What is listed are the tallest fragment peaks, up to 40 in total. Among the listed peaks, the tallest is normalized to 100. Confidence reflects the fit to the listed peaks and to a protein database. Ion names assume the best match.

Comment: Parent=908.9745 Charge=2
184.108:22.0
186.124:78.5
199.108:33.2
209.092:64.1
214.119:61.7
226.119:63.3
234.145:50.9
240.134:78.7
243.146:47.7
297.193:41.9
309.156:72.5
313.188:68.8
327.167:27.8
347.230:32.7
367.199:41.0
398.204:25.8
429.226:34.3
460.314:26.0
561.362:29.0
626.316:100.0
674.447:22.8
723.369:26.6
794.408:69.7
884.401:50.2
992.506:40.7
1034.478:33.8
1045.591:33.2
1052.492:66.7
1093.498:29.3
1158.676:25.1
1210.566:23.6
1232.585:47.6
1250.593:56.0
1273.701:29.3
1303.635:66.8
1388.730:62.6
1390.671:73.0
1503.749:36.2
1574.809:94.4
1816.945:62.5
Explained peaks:
1574.81: y13
226.12: b2-NH3
1388.73: y12
1816.95: precursor
234.15: y2
243.15: b2
429.23: b3
1045.59: y9
347.23: y3
1273.70: y11
561.36: y5
460.31: y4
1158.68: y10
674.45: y6
Hits: {"NKWDDLNEQLTLLSK": "99%"}
Modifications: none
Molecular formula: C80H129N21O27
Calculated monoisotopic mass: 1815.9367 Da
Cleavages seen: 10 of 14
Taxon: Saccharomyces cerevisiae

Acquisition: This one is from Saccharomyces cerevisiae. The study asks whether structural motifs in yeast nucleoporins drive co-translational assembly of nuclear pore subcomplexes. Quantitative mass spectrometry of StrepII-tagged Nsp1 pull-downs compared complex composition between Nup57 wild-type and Nup57 mutant strains (alpha-beta domain deletion and CCS1 chimeras with Nup82). Recorded for this sample: material: affinity pull-down eluate. The peptides result from digestion with trypsin. Which instrument? Orbitrap Fusion Lumos. These are deconvoluted peaks, so an ion of higher charge, the precursor included, can appear at its 1+ m/z.